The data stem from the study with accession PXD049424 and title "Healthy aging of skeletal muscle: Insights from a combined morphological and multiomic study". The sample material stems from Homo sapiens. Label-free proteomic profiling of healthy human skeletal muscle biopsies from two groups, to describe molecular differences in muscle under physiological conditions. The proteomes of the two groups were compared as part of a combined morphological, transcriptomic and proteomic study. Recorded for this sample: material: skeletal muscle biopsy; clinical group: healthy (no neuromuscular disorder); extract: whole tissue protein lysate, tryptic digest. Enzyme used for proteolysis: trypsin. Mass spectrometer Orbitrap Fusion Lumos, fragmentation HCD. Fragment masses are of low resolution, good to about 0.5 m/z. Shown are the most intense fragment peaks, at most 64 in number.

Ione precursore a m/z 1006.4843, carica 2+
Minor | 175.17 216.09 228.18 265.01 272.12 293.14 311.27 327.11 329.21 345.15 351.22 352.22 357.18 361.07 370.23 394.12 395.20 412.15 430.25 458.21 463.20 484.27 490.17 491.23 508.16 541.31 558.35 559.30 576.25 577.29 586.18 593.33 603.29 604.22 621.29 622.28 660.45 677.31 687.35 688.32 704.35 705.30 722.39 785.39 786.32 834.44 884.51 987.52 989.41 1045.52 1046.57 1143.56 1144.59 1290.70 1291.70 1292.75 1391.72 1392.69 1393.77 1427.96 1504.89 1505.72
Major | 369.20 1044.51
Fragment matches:
175.17	y1 +R
272.12	y2 +P
369.20	y3 +P
484.27	y4 +D
785.39	y7 +GML
884.51	y8 +V
987.52	y9 +C
1044.51	y10 +G
1143.56	y11 +V
1290.70	y12 +F
1391.72	y13 +T
1504.89	y14 +L
293.14	b2 +YE
394.12	b3 +T
508.16	b4 +N
621.29	b5 +L
722.39	b6 +T
351.22	y3-H2O
352.22	y3-NH3
490.17	b4-H2O
603.29	b5-H2O
704.35	b6-H2O
593.33	a5
370.23	y3 isotope
622.28	b5 isotope
786.32	y7 isotope
1045.52	y10 isotope
1144.59	y11 isotope
1291.70	y12 isotope
1392.69	y13 isotope
1505.72	y14 isotope
Possible identities:
1. YETNLTFVGCVGMLDPPR: 0.99
Formula: C89H138N22O27S2
Calculated monoisotopic mass: 2010.9543 Da
Mass error: -0.1 ppm
Intensity explained: 76%
Backbone bonds with an ion: 14 of 17
Precursor neutral mass: 2010.954 Da
Order not shown by the fragments: Y1-E2, G12-L14